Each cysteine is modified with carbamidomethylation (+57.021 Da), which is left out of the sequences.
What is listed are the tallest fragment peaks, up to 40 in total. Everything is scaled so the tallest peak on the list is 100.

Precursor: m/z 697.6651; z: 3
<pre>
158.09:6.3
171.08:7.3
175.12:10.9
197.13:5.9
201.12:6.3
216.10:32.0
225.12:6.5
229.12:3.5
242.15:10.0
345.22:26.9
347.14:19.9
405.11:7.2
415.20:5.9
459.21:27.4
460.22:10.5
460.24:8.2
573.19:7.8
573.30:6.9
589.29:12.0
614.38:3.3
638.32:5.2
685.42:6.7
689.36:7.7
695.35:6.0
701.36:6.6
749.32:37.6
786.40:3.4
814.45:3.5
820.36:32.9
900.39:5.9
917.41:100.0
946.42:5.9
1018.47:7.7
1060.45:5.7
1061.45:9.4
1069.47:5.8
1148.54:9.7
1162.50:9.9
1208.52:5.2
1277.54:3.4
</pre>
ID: TNMLLQLDGSTPACEDIGR
ID confidence: 99%
Other candidates: -
Modifications: only the fixed ones
Source protein: PMPCB (MEDL_52818, A0A8S3U3K4)
Protein's organism: Mytilus edulis
Interpreted peaks: 158.09: y1-17, 175.12: y1, 201.12: internal LD-28, 216.10: b2, 229.12: internal LD, 242.15: internal LQ, 345.22: y3, 347.14: b3, 405.11: internal CED, 459.21: y8^2, 460.22: b4, 573.19: internal PACED, 573.30: b5, 589.29: y5, 701.36: b6, 749.32: y6, 814.45: b7, 820.36: y7, 900.39: y8-17, 917.41: y8, 1018.47: y9, 1162.50: y11, 1277.54: y12

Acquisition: The material is from Mytilus edulis. Conditions of this sample: material: digestive gland mitochondria; extract: phosphoprotein enrichment; treatment: hypoxia-reoxygenation (10 min anoxia, 15 min reoxygenation). The protein sample was treated with trypsin for digestion. Data acquired on Q Exactive.